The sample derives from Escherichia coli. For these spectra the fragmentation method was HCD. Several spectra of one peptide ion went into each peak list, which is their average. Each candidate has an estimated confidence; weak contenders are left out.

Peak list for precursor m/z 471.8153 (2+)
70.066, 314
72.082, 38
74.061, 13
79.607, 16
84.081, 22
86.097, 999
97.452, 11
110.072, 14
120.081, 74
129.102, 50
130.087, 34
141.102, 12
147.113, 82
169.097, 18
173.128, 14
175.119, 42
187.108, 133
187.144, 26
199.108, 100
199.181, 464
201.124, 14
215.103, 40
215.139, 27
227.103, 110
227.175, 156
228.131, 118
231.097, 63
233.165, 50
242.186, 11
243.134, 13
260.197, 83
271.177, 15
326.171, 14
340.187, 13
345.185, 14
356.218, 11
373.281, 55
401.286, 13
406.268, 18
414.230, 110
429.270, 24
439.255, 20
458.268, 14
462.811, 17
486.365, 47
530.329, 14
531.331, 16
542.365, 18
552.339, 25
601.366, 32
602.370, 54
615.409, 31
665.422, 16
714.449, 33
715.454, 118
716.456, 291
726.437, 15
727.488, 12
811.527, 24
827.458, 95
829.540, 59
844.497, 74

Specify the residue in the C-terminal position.
Lysine, symbol K.

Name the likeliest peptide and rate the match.
LLTEIIIK (confidence 0.99)

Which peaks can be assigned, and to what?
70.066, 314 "?"
72.082, 38 "?"
74.061, 13 "Imm-T"
79.607, 16 "?"
84.081, 22 "Imm-K-NH3"
86.097, 999 "Imm-L/I"
97.452, 11 "?"
110.072, 14 "?"
120.081, 74 "?"
129.102, 50 "y1-H2O+"
130.087, 34 "y1-NH3+"
141.102, 12 "?"
147.113, 82 "y1+"
169.097, 18 "?"
173.128, 14 "?"
175.119, 42 "?"
187.108, 133 "?"
187.144, 26 "internal LT-CO"
199.108, 100 "?"
199.181, 464 "a2+"
201.124, 14 "?"
215.103, 40 "?"
215.139, 27 "internal LT"
227.103, 110 "?"
227.175, 156 "b2+"
228.131, 118 "?"
231.097, 63 "internal TE"
233.165, 50 "?"
242.186, 11 "y2-H2O+"
243.134, 13 "internal EI"
260.197, 83 "y2+"
271.177, 15 "?"
326.171, 14 "?"
340.187, 13 "?"
345.185, 14 "?"
356.218, 11 "internal EII"
373.281, 55 "y3+"
401.286, 13 "?"
406.268, 18 "y7-H2O++"
414.230, 110 "?"
429.270, 24 "?"
439.255, 20 "b4-H2O+"
458.268, 14 "?"
462.811, 17 "precursor-H2O++"
486.365, 47 "y4+"
530.329, 14 "?"
531.331, 16 "?"
542.365, 18 "?"
552.339, 25 "b5-H2O+"
601.366, 32 "?"
602.370, 54 "?"
615.409, 31 "y5+"
665.422, 16 "b6-H2O+"
714.449, 33 "?"
715.454, 118 "?"
716.456, 291 "y6+"
726.437, 15 "?"
727.488, 12 "?"
811.527, 24 "y7-H2O+"
827.458, 95 "?"
829.540, 59 "y7+"
844.497, 74 "?"

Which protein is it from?
Uncharacterized protein YgfM (ygfM, P64557), residues 148 to 155.

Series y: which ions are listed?
y1, y2, y3, y4, y5, y6 and y7.

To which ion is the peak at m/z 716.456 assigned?
It is y6+ at m/z 716.456: the last 6 residues (TEIIIK), charge 1+.

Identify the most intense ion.
Assignment for m/z 86.097: Imm-L/I, i.e. the immonium ion of leucine or isoleucine.